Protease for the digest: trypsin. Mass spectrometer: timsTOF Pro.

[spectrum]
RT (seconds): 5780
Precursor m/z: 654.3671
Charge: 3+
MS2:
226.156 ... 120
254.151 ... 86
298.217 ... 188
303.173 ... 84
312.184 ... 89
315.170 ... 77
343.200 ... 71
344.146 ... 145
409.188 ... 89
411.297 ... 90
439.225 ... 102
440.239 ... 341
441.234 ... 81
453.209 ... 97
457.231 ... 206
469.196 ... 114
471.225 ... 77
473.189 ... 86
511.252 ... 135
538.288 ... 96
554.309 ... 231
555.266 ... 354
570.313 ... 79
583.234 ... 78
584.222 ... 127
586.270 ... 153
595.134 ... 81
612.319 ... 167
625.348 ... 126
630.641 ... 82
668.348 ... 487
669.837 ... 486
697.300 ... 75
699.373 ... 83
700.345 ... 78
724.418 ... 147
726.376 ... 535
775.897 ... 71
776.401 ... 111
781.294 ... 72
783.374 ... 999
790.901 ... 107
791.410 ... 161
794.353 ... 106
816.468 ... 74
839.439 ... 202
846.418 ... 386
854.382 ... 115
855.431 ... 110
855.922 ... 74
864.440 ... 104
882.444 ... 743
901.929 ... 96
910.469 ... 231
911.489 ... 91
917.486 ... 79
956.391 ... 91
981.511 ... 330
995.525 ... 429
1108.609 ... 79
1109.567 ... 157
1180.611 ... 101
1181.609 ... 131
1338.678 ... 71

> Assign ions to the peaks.
298.217 b3, 312.184 y2, 411.297 b4, 554.309 y4, 625.348 y5, 724.418 y6, 726.376 y14^2+, 775.897 y15^2+, 776.401 y15^2+ isotope, 839.439 y7, 910.469 y8, 981.511 y9, 1109.567 y10, 1180.611 y11, 1181.609 y11 isotope

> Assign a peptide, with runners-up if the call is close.
ALLLVGDVAQAADVAIEHR
Match confidence: confident

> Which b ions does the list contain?
b3 and b4.

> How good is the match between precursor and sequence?
Referenced to the computed m/z of 654.3653, the error is +2.7 ppm.